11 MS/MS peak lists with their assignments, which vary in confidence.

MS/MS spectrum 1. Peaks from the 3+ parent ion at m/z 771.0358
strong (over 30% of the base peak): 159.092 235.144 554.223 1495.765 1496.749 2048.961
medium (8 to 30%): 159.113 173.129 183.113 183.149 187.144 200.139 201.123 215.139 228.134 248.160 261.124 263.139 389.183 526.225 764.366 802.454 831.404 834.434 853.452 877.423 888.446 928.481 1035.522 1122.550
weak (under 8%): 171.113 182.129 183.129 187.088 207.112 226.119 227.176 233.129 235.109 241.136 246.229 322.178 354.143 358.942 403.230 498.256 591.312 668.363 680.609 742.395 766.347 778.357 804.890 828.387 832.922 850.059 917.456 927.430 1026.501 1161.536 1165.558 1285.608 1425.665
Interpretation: YVAESEHPLYSFGYGLSYTK (90%)
Modifications: none
Elemental formula: C109H151N23O33
Monoisotopic mass: 2310.0845 Da
Precursor mass error: +0.5 ppm
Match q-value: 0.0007
Peaks accounted for: a2 = 235.144; y18 = 2048.961; y13 = 1495.765; y8 = 888.446; b2 = 263.139; y2 = 248.160; y10 = 1122.550; y9 = 1035.522; y6 = 668.363; y11 = 1285.608; b9 = 1026.501; y4 = 498.256; SEH internal = 354.143

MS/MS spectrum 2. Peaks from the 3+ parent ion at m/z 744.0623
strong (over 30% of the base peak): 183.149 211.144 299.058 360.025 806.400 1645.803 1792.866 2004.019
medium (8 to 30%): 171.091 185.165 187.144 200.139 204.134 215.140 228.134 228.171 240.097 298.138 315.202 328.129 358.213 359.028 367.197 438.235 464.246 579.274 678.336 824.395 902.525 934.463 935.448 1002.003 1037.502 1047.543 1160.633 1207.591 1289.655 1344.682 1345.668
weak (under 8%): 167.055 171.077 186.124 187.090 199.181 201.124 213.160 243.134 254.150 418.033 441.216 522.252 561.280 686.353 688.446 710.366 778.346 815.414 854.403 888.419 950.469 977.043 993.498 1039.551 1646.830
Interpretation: VKPLFPFGHGLSYTTFAYGK (99%)
Modifications: none
Elemental formula: C110H156N24O26
Monoisotopic mass: 2229.1623 Da
Precursor mass error: +1.3 ppm
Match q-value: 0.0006
Peaks accounted for: y15 = 1645.803; y16 = 1792.866; b2-NH3 = 211.144; y3 = 367.197; y18²⁺ = 1002.003; y2 = 204.134; y9 = 1037.502; b2 = 228.171; y11 = 1207.591; PLF internal = 358.213; y4 = 438.235; y6 = 686.353; y16-NH3²⁺ = 888.419; y18-NH3²⁺ = 993.498; y2-H2O = 186.124; y8 = 950.469

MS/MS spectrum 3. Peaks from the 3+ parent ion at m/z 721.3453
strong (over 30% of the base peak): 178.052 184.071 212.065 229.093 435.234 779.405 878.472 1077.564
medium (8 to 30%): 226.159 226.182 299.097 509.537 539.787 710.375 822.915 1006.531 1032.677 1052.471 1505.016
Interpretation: NNSGEQNNNIAQVESKPYR (90%)
Modifications: none
Elemental formula: C88H140N30O34
Monoisotopic mass: 2161.0148 Da
Precursor mass error: -0.3 ppm
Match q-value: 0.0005
Peaks accounted for: y9 = 1077.564; y3 = 435.234; y6 = 779.405; b2 = 229.093; b2-NH3 = 212.065; y7 = 878.472; y8 = 1006.531; b3-NH3 = 299.097

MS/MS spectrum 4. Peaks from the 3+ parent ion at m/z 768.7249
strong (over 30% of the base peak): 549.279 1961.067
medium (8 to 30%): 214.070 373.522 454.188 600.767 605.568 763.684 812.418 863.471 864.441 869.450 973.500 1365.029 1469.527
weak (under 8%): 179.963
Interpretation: (-17.03)-QDVQNLGFKDDVVSVKPGYGR (60%)
Peaks accounted for: y5 = 549.279; y8 = 863.471; y15²⁺ = 812.418; b4 = 454.188; b16-H2O²⁺ = 869.450

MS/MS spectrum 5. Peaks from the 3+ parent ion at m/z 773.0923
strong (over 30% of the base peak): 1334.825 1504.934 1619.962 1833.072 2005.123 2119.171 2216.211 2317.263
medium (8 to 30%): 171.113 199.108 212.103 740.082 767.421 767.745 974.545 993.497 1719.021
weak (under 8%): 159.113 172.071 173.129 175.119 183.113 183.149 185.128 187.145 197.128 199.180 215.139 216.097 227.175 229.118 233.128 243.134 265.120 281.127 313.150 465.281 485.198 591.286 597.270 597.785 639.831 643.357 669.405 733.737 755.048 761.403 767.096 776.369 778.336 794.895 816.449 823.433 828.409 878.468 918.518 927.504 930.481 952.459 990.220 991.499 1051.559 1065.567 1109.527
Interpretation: TPNGDNVDGIPVILSRPINLGR (99%)
Modifications: none
Elemental formula: C100H169N31O32
Monoisotopic mass: 2316.2550 Da
Precursor mass error: +0.0 ppm
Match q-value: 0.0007
Peaks accounted for: precursor = 2317.263; y15 = 1619.962; y14 = 1504.934; y12 = 1334.825; y21 = 2216.211; y19 = 2005.123; y20 = 2119.171; y17 = 1833.072; y16 = 1719.021; precursor-NH3³⁺ = 767.421; a2 = 171.113; y18²⁺ = 974.545; b2 = 199.108; PN internal = 212.103; IL-CO internal = 199.180; y6 = 669.405; b5 = 485.198; y20-NH3²⁺ = 1051.559; PV internal = 197.128; IL internal = 227.175; y1 = 175.119; precursor-H2O³⁺ = 767.096; b3 = 313.150; NG internal = 172.071

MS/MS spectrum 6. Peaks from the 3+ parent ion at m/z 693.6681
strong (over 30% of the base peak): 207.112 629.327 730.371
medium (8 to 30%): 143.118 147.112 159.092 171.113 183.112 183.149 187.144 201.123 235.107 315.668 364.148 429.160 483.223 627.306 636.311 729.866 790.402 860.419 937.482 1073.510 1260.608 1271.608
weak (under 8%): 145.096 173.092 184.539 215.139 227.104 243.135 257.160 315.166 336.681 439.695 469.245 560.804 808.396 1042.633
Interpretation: AYSFEPIPTDDLTPEQQK (90%)
Modifications: none
Elemental formula: C93H139N21O33
Monoisotopic mass: 2077.9844 Da
Precursor mass error: -0.9 ppm
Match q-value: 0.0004
Peaks accounted for: y5 = 629.327; a2 = 207.112; y6 = 730.371; b2 = 235.107; PTDD internal = 429.160; y11²⁺ = 636.311; y9 = 1073.510; y11-H2O²⁺ = 627.306; y11 = 1271.608; y1 = 147.112; SFE internal = 364.148; LT-CO internal = 187.144; PEQQ internal = 483.223; LT internal = 215.139; y5²⁺ = 315.166; EP internal = 227.104; y2-H2O = 257.160

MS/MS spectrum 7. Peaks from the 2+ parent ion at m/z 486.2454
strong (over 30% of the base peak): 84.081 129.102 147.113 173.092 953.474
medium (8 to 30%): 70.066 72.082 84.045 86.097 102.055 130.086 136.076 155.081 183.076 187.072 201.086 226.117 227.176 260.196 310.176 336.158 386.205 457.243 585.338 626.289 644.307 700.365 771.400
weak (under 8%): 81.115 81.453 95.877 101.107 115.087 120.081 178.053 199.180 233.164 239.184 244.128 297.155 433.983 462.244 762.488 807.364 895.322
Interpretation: EAADKFYK (99%)
Modifications: none
Elemental formula: C45H66N10O14
Monoisotopic mass: 970.4760 Da
Precursor mass error: +0.3 ppm
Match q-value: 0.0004
Peaks accounted for: y1-H2O = 129.102; y1 = 147.113; Imm-K-NH3 = 84.081; a2 = 173.092; y1-NH3 = 130.086; y6 = 771.400; Imm-Y = 136.076; y2 = 310.176; y3 = 457.243; a1 = 102.055; y5 = 700.365; b6-H2O = 644.307; Imm-E-H2O = 84.045; y6²⁺ = 386.205; b2-H2O = 183.076; y4 = 585.338; b2 = 201.086; a3 = 244.128; Imm-F = 120.081; b7-H2O = 807.364; Imm-K = 101.107

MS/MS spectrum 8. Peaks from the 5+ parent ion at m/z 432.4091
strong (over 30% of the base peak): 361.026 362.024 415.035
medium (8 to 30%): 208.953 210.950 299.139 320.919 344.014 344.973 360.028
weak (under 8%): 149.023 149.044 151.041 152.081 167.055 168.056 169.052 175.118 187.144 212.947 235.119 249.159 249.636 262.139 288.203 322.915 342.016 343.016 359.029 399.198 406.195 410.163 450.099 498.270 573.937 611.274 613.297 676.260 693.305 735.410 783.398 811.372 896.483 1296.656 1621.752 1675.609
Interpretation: IYYPHGC(+57.02)SHFLGLDVHDK (90%)
Modifications: carbamidomethylation on C7
Elemental formula: C99H140N26O27S
Monoisotopic mass: 2157.0102 Da
Precursor mass error: -0.5 ppm
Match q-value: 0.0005
Peaks accounted for: y7 = 783.398; y14 = 1621.752; y4²⁺ = 249.636; y3 = 399.198; y8 = 896.483; y4 = 498.270; a2 = 249.159; y2 = 262.139; y14²⁺ = 811.372; y5 = 613.297

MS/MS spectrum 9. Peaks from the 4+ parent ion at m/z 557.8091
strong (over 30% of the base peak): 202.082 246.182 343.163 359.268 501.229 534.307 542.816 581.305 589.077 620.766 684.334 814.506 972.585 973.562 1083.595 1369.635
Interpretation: VGNTELSISNLQSADQVLLVK (90%)
Modifications: none
Elemental formula: C96H166N26O34
Monoisotopic mass: 2227.2060 Da
Precursor mass error: +0.6 ppm
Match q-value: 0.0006
Peaks accounted for: y3 = 359.268; y7 = 814.506; y9 = 972.585; DQV internal = 343.163; b5 = 501.229; y2 = 246.182; y10-NH3 = 1083.595

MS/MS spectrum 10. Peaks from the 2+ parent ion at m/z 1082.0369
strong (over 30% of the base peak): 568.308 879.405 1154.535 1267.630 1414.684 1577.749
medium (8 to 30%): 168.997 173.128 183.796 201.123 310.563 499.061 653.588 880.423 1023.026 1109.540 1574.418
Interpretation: SLQGTVYFIFQPEEETFK (90%)
Modifications: none
Elemental formula: C102H147N21O31
Monoisotopic mass: 2162.0572 Da
Precursor mass error: +1.0 ppm
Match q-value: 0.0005
Peaks accounted for: y7 = 879.405; y12 = 1577.749; y9 = 1154.535; y11 = 1414.684; b6-H2O = 568.308; a2 = 173.128; y14-H2O²⁺ = 880.423; b2 = 201.123

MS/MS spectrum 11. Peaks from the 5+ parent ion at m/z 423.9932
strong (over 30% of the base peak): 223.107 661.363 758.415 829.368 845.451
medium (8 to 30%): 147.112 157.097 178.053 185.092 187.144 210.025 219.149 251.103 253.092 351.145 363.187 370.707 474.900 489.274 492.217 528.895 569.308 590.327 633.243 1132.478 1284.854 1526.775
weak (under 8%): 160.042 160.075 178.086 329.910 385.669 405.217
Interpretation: SYFVDGTTIHDHGDAHSEK (60%)
Peaks accounted for: a2 = 223.107; y10 = 1132.478; b2 = 251.103; y1 = 147.112; y3 = 363.187

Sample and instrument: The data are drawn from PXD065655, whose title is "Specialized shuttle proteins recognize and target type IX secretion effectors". Organism: Flavobacterium johnsoniae. Cells cross-linked with DSSO, lysed in DDM, anti-GFP agarose pull-down, short SDS-PAGE stacking, in-gel trypsin digest; nanoLC C18 50 cm, Q Exactive Plus, data-dependent top-10 HCD, label-free quantification. The protein sample was treated with trypsin for digestion. Mass spectrometer: Q Exactive Plus. Multiply charged fragments may be listed at their singly charged m/z, since the data were charge-deconvoluted.